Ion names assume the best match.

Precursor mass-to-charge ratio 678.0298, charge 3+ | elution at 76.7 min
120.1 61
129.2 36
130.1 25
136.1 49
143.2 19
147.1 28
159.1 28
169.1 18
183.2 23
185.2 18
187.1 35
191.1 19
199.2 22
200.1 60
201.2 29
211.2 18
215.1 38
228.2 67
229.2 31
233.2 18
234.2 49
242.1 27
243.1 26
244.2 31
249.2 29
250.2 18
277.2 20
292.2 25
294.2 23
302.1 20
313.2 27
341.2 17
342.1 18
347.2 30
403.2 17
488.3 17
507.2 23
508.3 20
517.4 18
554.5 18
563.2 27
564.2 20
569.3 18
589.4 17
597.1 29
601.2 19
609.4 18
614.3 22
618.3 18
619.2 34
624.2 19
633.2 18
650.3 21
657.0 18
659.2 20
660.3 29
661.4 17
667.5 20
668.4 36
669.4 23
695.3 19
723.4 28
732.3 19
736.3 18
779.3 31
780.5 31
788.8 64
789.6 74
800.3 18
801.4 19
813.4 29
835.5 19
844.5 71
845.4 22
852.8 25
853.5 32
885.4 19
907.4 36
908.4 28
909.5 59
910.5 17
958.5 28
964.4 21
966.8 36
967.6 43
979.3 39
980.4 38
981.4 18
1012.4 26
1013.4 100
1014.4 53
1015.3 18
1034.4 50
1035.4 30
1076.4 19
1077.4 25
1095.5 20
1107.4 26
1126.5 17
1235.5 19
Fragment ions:
y1: 147.1
y2: 294.2
y5: 650.3
y6: 779.3
y7: 907.4
y10: 1235.5
y13^2+: 788.8
y14^2+: 852.8
y15^2+: 909.5
y16^2+: 966.8
b2: 215.1
b9: 1012.4
y5-NH3: 633.2
a2: 187.1
y9^2+ or b10-H2O^2+: 554.5
b10^2+ or y14-H2O^3+: 563.2
y10^2+ or b11-H2O^2+: 618.3
y9 or b10-H2O: 1107.4
imm F: 120.1
Best candidate: VDLQNQVQSLKEELNFK
Confidence: secure
Close rivals: nothing close
Modifications: none; Formula: C89H146N24O30; Calculated mass: 2031.0637 Da; Precursor error: +1.9 ppm; Share of listed intensity explained: 21%; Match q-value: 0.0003

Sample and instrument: Source species: Exaiptasia diaphana. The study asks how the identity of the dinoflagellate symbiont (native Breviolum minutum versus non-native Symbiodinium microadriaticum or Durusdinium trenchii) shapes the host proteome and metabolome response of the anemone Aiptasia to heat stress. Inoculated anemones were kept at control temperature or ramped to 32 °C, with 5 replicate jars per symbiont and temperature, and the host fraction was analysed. The sample: material: host tissue fraction (symbionts removed). Digestion: trypsin. Fragmentation was carried out by HCD, with Orbitrap Fusion Lumos as the instrument. The fragment scans are low resolution (about ±0.5 m/z).